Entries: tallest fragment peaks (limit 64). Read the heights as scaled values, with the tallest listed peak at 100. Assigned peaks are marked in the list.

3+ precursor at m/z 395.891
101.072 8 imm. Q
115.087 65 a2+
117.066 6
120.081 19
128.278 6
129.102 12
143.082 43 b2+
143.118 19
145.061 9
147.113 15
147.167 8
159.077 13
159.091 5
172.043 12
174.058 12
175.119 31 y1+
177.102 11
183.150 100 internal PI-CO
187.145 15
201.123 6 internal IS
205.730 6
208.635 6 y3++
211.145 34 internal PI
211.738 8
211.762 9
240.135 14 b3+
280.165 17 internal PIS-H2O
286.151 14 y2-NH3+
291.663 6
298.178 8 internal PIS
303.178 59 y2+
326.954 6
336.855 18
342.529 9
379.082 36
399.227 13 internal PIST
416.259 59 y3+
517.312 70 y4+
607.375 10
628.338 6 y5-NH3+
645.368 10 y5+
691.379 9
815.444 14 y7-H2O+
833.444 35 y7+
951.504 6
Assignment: AAPISTQTLQR
Posterior probability: 0.99
Modified residues: none
Bond coverage: 8 of 10
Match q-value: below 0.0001
Species: Bacillus subtilis

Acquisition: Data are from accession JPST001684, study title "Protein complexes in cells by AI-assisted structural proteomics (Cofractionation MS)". Sample species: Bacillus subtilis subsp. subtilis str. 168. Protein cleavage by trypsin. Spectra from Q Exactive.